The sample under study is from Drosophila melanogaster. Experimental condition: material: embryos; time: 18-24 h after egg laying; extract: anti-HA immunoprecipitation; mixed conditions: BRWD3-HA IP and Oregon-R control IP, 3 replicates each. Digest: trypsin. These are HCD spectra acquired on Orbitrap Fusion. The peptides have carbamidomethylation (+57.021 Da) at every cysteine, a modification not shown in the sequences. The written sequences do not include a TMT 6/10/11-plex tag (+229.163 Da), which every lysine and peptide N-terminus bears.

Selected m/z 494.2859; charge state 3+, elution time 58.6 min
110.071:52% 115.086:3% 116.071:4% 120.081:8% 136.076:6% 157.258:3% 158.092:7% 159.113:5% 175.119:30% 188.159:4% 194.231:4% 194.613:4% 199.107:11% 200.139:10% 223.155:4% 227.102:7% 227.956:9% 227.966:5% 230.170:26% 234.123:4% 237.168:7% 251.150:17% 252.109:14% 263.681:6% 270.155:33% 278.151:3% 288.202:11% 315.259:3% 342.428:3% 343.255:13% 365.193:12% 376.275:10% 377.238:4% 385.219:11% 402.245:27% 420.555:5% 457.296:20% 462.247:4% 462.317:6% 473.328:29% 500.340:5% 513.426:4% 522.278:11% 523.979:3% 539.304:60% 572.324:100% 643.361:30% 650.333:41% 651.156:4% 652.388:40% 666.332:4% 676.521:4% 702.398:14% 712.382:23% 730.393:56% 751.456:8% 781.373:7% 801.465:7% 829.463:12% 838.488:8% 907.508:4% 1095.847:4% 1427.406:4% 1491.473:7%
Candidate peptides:
#1 LNDASVLHNLR [99%]
Monoisotopic mass: 1479.8361 Da; Mass error: -0.1 ppm; Share of listed intensity explained: 72%; Bonds covered: 10 of 10; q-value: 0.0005; Observed mass: 1479.836 Da; Termini: one end was not made by the enzyme; Residues the ladder does not order: none
What each peak is:
immonium H: 110.071
y1-NH3: 158.092
y1: 175.119
internal-LH-CO: 223.155
tag ion: 230.170
internal-LH: 251.150
internal-HN: 252.109
y4(2+): 270.155
y2: 288.202
a1: 315.259
b1: 343.255
internal-LHN: 365.193
y3-NH3: 385.219
y3: 402.245
b2: 457.296
y4-NH3: 522.278
y4: 539.304
b3: 572.324
b4: 643.361
y5: 652.388
a5: 702.398
b5-H2O: 712.382
b5: 730.393
y6: 751.456
a6: 801.465
b6: 829.463
y7: 838.488